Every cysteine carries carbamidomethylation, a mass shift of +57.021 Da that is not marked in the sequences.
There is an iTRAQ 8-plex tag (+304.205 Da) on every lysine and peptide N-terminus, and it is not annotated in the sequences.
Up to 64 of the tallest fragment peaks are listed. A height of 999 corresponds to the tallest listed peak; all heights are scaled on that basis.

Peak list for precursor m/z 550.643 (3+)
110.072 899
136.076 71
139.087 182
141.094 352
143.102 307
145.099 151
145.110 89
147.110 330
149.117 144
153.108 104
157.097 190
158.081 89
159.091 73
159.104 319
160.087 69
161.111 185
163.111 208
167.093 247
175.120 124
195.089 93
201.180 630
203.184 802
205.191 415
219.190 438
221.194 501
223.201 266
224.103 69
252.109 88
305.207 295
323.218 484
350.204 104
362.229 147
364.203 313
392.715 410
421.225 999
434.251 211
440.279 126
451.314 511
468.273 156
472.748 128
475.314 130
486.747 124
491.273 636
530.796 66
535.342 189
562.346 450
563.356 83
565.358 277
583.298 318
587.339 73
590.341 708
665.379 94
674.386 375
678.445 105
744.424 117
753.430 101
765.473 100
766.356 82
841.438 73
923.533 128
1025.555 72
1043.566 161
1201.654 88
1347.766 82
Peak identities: 451.314 y1 +K | 565.358 y2 +N | 678.445 y3 +I | 923.533 y6 +GGM | 530.796 y7(2+) +H | 434.251 b1 +E | 491.273 b2 +G | 590.341 b3 +V | 364.203 b4(2+) +H | 392.715 b5(2+) +G | 841.438 b6 +G | 421.225 b6(2+) | 486.747 b7(2+) +M | 1043.566 y7-NH3 | 562.346 a3 | 252.109 internal-HGG | 110.072 imm(H)
Best match: EGVHGGMINK
Estimated probability: 99%
Other possibilities: none
Chemical formula: C57[13C]14H120N20[15N]2O20S | Explained intensity: 39% | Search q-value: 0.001 | Order not fixed by the main ion series: none

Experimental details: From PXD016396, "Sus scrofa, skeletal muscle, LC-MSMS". Sample source (organism): Sus scrofa domesticus. Sample details: run type: fraction series; strain: Duroc x Landrace x Large White crossbred; material: longissimus dorsi skeletal muscle; multiplexed diets: control (1.31% lysine), lysine deficiency (0.83% lysine), lysine rescue, pooled reference; fraction: 12. The proteins had been digested by trypsin. The measurements used Orbitrap Fusion as the mass spectrometer and HCD for fragmentation.